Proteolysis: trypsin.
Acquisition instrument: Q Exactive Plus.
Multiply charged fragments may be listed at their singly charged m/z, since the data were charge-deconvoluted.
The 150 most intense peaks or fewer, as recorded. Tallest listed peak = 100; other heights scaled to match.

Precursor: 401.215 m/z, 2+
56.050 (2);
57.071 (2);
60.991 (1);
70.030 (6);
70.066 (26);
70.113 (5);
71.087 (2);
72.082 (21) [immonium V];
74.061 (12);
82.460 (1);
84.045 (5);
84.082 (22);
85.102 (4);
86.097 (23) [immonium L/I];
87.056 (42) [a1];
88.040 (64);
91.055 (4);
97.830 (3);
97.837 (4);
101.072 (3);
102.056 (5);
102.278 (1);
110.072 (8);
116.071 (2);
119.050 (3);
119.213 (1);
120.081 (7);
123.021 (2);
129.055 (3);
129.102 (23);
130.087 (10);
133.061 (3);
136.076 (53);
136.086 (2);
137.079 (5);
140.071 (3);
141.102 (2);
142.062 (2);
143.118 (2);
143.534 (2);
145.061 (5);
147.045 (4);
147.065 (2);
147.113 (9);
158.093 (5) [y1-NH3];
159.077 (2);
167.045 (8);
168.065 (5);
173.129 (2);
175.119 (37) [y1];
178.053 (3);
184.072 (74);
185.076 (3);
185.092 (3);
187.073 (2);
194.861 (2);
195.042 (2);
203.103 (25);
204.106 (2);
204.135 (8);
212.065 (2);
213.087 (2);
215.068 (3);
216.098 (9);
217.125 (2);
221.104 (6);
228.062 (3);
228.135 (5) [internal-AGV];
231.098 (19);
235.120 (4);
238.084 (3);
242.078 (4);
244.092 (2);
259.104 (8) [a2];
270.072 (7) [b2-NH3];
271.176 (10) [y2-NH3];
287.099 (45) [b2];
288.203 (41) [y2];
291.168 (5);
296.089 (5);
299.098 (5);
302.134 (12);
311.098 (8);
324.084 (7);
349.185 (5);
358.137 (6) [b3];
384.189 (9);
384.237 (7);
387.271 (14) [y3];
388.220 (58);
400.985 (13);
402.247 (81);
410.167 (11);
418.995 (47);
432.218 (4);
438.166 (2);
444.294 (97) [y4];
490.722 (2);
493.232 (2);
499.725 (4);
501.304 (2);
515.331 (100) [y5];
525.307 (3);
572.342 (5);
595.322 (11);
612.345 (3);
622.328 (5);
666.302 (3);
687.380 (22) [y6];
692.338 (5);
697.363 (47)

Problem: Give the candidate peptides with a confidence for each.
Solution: ND[Carbamidomethyl]AGVIR
Reliability: probable
Alternative assignments: [Carbamidomethyl]-NDAGVIR (unlikely)
The doubt is over which residue is modified.

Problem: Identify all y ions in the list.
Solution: y1, y2, y3, y4, y5 and y6.

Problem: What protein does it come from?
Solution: Predicted pyrophosphatase or phosphodiesterase, AlkP superfamily (SAMN05444388_102662, A0A1M5JRF8), residues 252 to 258.

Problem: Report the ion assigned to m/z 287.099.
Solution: The ion b2 gives the peak at m/z 287.099; it corresponds to the first 2 residues (ND), charge 1+.

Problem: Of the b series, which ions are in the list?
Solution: b2 and b3.